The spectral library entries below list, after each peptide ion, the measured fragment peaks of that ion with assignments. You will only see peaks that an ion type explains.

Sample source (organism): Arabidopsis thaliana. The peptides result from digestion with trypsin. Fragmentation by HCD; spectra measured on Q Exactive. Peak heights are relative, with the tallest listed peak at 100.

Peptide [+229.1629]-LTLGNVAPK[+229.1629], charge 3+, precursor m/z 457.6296
<peaks>
141.10   1 <internal-AP-CO>
169.10   2 <internal-AP>
172.07   5 <internal-GN>
230.17   21 <cleaved tag>
237.17   21 <y2^2+>
315.26   3 <a1>
343.25   10 <b1>
359.25   1 <y1-NH3>
376.27   40 <y1>
426.29   3 <b2-H2O>
444.30   16 <b2>
473.33   98 <y2>
529.39   3 <a3>
539.38   2 <b3-H2O>
544.36   10 <y3>
557.39   16 <b3>
614.41   34 <b4>
700.45   17 <a5>
728.45   100 <b5>
799.52   5 <a6>
827.52   7 <b6>
898.56   1 <b7>
</peaks>
Confidence in the match: very high, 99%